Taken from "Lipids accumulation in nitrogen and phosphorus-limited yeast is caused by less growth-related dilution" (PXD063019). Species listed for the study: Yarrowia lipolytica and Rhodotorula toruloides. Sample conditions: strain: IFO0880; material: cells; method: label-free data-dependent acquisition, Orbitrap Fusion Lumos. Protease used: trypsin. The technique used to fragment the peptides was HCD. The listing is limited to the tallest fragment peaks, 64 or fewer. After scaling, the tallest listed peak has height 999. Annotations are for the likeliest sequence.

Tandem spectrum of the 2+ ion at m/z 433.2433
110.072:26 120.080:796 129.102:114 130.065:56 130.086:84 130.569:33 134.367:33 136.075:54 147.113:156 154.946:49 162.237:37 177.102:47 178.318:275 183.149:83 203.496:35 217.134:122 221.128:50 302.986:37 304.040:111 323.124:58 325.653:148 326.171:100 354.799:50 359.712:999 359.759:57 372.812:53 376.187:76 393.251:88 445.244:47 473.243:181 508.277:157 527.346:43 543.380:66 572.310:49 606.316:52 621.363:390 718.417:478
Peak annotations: 359.712 y6^2, 120.080 immonium F, 718.417 y6, 621.363 y5, 473.243 b4, 508.277 y4, 147.113 y1, 217.134 a2, 129.102 y1-H2O, 326.171 internal PLD, 393.251 y3, 130.086 y1-NH3, 376.187 internal LDF, 572.310 internal PLDFV, 445.244 a4
Best hit: FPLDFVK, confident, 99%
Chemical formula: C44H64N8O10 | Monoisotopic mass: 864.4745 Da | Backbone bonds with an ion: 5 of 6 | Residues the ladder does not order: F5-V6